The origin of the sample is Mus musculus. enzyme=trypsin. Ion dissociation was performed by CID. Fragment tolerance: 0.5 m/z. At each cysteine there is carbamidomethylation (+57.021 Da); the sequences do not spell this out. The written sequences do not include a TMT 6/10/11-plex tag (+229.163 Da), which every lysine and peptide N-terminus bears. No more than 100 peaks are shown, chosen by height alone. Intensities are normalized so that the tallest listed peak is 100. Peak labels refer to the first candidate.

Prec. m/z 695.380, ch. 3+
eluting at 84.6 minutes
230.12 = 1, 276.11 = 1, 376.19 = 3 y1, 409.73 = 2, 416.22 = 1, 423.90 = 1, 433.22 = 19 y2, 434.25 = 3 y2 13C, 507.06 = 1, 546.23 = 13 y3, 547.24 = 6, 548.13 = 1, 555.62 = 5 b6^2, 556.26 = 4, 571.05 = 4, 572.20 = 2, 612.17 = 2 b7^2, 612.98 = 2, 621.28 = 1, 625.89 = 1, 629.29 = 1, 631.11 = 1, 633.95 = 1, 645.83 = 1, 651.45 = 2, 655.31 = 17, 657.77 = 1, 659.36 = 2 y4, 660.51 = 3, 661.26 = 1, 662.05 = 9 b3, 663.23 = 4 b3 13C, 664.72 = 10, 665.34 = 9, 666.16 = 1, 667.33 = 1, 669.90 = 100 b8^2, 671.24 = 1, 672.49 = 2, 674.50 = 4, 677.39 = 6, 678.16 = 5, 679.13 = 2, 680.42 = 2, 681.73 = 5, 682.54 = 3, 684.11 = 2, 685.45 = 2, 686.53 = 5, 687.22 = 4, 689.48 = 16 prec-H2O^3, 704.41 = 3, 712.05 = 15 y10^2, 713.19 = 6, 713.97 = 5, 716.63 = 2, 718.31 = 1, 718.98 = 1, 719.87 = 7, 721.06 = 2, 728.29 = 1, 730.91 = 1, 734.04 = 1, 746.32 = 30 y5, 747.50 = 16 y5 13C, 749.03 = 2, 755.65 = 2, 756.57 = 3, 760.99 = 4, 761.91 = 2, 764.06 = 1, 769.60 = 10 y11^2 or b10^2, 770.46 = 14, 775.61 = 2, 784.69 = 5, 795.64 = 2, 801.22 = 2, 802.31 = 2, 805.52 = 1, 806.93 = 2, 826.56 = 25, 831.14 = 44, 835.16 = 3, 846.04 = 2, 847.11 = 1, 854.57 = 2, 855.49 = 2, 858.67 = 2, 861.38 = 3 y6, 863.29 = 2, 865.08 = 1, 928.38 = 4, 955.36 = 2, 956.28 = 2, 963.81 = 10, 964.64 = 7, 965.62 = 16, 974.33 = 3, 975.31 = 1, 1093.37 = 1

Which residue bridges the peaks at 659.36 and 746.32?
The peaks are 86.96 apart, matching serine (S) with residue mass 87.03.

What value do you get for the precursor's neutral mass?
M = (m/z − 1.00728) × 3 = 2083.118 Da.

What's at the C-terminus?
Lysine, written K.

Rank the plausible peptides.
  WMDRYEIDSLIGK | firm, 99%

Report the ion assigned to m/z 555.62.
The signal at m/z 555.62 corresponds to b6^2, namely the first 6 residues (WMDRYE), charge 2+.